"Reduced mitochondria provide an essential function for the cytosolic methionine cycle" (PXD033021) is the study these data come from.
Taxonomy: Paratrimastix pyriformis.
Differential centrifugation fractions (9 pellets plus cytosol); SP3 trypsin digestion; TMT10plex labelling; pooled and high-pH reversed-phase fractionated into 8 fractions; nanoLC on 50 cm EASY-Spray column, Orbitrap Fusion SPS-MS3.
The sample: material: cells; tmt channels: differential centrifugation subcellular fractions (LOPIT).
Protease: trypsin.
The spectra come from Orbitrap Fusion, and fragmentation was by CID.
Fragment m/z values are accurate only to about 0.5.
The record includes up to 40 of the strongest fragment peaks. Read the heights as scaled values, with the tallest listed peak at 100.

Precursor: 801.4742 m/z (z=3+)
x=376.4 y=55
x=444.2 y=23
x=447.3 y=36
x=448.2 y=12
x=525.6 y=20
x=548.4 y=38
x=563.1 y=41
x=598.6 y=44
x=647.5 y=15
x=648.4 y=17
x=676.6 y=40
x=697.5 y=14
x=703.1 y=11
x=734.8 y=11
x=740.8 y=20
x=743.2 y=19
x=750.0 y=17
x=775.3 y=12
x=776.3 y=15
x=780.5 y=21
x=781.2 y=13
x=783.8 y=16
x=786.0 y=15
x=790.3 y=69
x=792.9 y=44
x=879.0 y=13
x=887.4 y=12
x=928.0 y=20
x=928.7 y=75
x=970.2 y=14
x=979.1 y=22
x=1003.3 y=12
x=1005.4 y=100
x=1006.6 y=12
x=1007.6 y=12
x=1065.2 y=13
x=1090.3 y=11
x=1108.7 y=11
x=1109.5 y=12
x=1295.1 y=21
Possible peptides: {"(tmt)-TIPGVVGTLGAVGFEQVTAK(tmt)": "90%"}
Modifications: a TMT 6/10/11-plex tag on the N-terminus and a TMT 6/10/11-plex tag on K20; Error: +0.9 ppm; Share of listed intensity explained: 50%; Cleavages seen: 10 of 19; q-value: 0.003; Protein match: Sister chromatid cohesion protein DCC1 (PAPYR_3895, A0ABQ8UM11); Precursor neutral mass: 2401.401 Da; Termini: one end was not made by the enzyme; Residues whose order the peaks leave open: T1-I2, P3-V5, V6-G10, A11-V12, E15-Q16
Peaks accounted for:
x=376.4 y=55 = y1
x=444.2 y=23 = b2
x=447.3 y=36 = y2
x=448.2 y=12 = y2 isotope
x=525.6 y=20 = ?
x=548.4 y=38 = y3
x=563.1 y=41 = b10^2
x=598.6 y=44 = b11^2 or b4
x=647.5 y=15 = y4
x=648.4 y=17 = b12^2
x=676.6 y=40 = b13^2
x=697.5 y=14 = b5
x=703.1 y=11 = ?
x=734.8 y=11 = ?
x=740.8 y=20 = ?
x=743.2 y=19 = ?
x=750.0 y=17 = b14^2
x=775.3 y=12 = y13^2 or y5
x=776.3 y=15 = ?
x=780.5 y=21 = ?
x=781.2 y=13 = ?
x=783.8 y=16 = ?
x=786.0 y=15 = ?
x=790.3 y=69 = ?
x=792.9 y=44 = ?
x=879.0 y=13 = ?
x=887.4 y=12 = ?
x=928.0 y=20 = b17^2
x=928.7 y=75 = ?
x=970.2 y=14 = ?
x=979.1 y=22 = ?
x=1003.3 y=12 = ?
x=1005.4 y=100 = b19-H2O^2
x=1006.6 y=12 = ?
x=1007.6 y=12 = ?
x=1065.2 y=13 = ?
x=1090.3 y=11 = ?
x=1108.7 y=11 = y8
x=1109.5 y=12 = ?
x=1295.1 y=21 = ?